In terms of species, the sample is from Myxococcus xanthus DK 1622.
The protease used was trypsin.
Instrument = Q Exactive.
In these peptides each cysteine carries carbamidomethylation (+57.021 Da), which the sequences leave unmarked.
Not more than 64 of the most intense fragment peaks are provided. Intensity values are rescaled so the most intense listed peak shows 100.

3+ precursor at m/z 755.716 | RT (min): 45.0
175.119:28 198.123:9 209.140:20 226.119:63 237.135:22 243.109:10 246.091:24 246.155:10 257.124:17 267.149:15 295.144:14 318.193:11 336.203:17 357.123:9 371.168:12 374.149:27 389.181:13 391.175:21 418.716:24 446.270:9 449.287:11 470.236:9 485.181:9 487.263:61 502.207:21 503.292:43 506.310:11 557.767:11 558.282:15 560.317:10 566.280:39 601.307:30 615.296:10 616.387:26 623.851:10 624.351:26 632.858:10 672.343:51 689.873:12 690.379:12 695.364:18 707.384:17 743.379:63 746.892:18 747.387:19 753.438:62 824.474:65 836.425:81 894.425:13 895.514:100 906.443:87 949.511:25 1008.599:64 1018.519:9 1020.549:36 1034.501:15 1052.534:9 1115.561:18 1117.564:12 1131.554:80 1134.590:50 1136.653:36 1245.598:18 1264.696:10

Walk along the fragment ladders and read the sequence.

The precursor has m/z 755.716 and charge 3+, which gives a neutral mass of 2264.126 Da.

y series, read from the C-terminus, starting from water plus a proton (19.018):
y1 175.119: +156.101 = R
y 487.263: +312.144 = a gap of unknown composition
y 601.307: +114.044 = N
y 672.343: +71.036 = A
y 743.379: +71.036 = A
y 906.443: +163.064 = Y
y 1034.501: +128.058 = Q
y 1131.554: +97.053 = P
y 1245.598: +114.044 = N
Subtracting the last y ion from MH+: 1019.54 = a gap of unknown composition

b fragments, read from the N-terminus, starting with one proton (1.007):
b2 237.135: +236.128 = maybe H + V; order not shown
b3 336.203: +99.068 = V
b4 449.287: +113.084 = L/I
b5 506.310: +57.023 = G
b7 707.384: +201.074 = maybe N + S; order not shown
b8 836.425: +129.041 = E
b9 949.511: +113.086 = L/I
b10 1020.549: +71.038 = A
b11 1134.590: +114.041 = N

Putting the steps together: <gap 236.128>VLG<gap 201.074>ELANPQYAAN<gap 312.144>R. This is not a full sequence. L is written for L/I.

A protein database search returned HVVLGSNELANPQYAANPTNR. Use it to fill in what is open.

HV weighs 236.127, for the gap of 236.128.
SN weighs 201.075, for the gap of 201.074.
PTN weighs 312.143, for the gap of 312.144.
Total: 2264.130 Da calculated, 2264.126 Da from the precursor.

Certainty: 99%
Marked peaks: y_1+ at 175.119, y_4+ at 487.263, y_5+ at 601.307, y_6+ at 672.343, y_7+ at 743.379, y_8+ at 906.443, y_9+ at 1034.501, y_10+ at 1131.554, y_10++ at 566.280, y_11+ at 1245.598, b_2+ at 237.135, b_3+ at 336.203, b_4+ at 449.287, b_5+ at 506.310, b_7+ at 707.384, b_8+ at 836.425, b_8++ at 418.716, b_9+ at 949.511, b_10+ at 1020.549, b_11+ at 1134.590, y_4-NH3+ at 470.236, y_10-NH3++ at 557.767, b_3-H2O+ at 318.193, b_11-NH3+ at 1117.564, a_2+ at 209.140, PQ-CO internal at 198.123, PQ internal at 226.119, AAN internal at 257.124, PQY internal at 389.181
Further peaks fit a co-eluting peptide: MNQQLAAHLGSIAR (2+, m/z 755.40): b_2+ at 246.091, y_2+ at 246.155, b_3+ at 374.149, y_4+ at 446.270, b_4+ at 502.207, y_5+ at 503.292, b_5+ at 615.296, y_7+ at 753.438, y_8+ at 824.474, b_8+ at 894.425, y_9+ at 895.514, y_10+ at 1008.599, y_11+ at 1136.653